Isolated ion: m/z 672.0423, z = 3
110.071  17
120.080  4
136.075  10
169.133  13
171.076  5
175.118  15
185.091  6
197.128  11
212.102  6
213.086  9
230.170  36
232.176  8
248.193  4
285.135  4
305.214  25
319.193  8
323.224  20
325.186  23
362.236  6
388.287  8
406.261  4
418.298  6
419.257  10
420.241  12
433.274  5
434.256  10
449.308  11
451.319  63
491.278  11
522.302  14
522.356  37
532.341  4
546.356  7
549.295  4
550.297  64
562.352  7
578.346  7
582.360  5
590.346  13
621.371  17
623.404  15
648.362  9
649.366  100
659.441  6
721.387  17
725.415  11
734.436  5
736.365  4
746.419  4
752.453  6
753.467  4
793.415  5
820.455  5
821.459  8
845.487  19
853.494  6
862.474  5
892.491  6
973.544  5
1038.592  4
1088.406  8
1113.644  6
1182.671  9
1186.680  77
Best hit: (tmtpro)-GGMVPVQTSTETAK(tmtpro)
Reliability: secure
Modified residues: a TMTpro tag on the N-terminus and a TMTpro tag on K14
Chemical formula: C74[13C]14H150N18[15N]4O28S
Calculated mass: 2013.1062 Da
Mass error: -0.5 ppm
Explained intensity: 47%
Bonds covered: 12 of 13
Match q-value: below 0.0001
Organism: Mus musculus
Measured neutral mass: 2013.105 Da
Order not fixed by the main ion series: T8-S9
Assignments: 649.366: b4, 550.297: b3, 451.319: y1, 522.356: y2, 305.214: intact tag, 325.186: internal-PVQ, 845.487: b6, 621.371: a4, 623.404: y3, 522.302: a3, 419.257: b2, 752.453: y4, 853.494: y5, 362.236: b1, 734.436: y4-H2O, 973.544: b7, 746.419: b5

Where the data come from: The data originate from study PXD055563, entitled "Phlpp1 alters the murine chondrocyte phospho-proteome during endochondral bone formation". Derived from Mus musculus. Conditions of this sample: material: chondrocytes; extract: total protein (unenriched); fraction: 06. The proteins were cleaved with trypsin. Analysis was carried out on Orbitrap Fusion Lumos.